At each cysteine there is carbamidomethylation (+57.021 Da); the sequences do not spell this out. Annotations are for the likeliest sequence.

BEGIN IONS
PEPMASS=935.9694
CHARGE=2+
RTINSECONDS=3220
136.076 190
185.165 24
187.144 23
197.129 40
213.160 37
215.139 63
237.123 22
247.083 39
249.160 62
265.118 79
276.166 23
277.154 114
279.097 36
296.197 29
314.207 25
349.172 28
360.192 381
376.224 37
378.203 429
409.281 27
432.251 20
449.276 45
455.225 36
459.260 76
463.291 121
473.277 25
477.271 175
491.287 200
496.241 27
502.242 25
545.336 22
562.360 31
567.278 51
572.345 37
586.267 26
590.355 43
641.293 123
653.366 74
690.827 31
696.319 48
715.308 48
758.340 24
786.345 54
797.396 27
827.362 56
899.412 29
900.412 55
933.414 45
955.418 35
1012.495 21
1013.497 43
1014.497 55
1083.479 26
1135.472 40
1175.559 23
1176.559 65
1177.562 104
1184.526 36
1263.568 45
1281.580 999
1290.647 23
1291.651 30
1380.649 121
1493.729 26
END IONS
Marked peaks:
mz,ion
136.076,immonium Y
185.165,internal-LV-CO
187.144,a2
197.129,b2-H2O
213.160,internal-LV
215.139,b2
237.123,internal-TY-CO
249.160,internal-YL-CO
265.118,internal-TY
277.154,internal-YL
349.172,y3
360.192,b3-H2O
376.224,internal-YLV
378.203,b3
455.225,internal-PTQQ
463.291,a4
473.277,b4-H2O
477.271,internal-TYLV
491.287,b4
496.241,y4
562.360,a5
567.278,y5
572.345,b5-H2O
586.267,internal-PTQQM
590.355,b5
641.293,y11++
690.827,y12++
696.319,y6
715.308,internal-PTQQME
827.362,y7
955.418,y8
1083.479,y9
1184.526,y10
1263.568,y11-H2O
1281.580,y11
1380.649,y12
1493.729,y13
Likeliest peptide: ITYLVPTQQMEAFSDK
Estimated probability: 99%
Modified residues: none
Formula: C84H131N19O27S
Precursor mass error: +3.2 ppm
Explained intensity: 78%
Protein: Lipopolysaccharide export system protein LptA (lptA, A0A6L9JQP2)
Organism: Photorhabdus laumondii
Precursor neutral mass: 1869.924 Da
Order not shown by the fragments: I1-T2, S14-K16

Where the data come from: Sample from Photorhabdus laumondii. Digestion of the proteins employed trypsin. For these measurements the instrument was Q Exactive.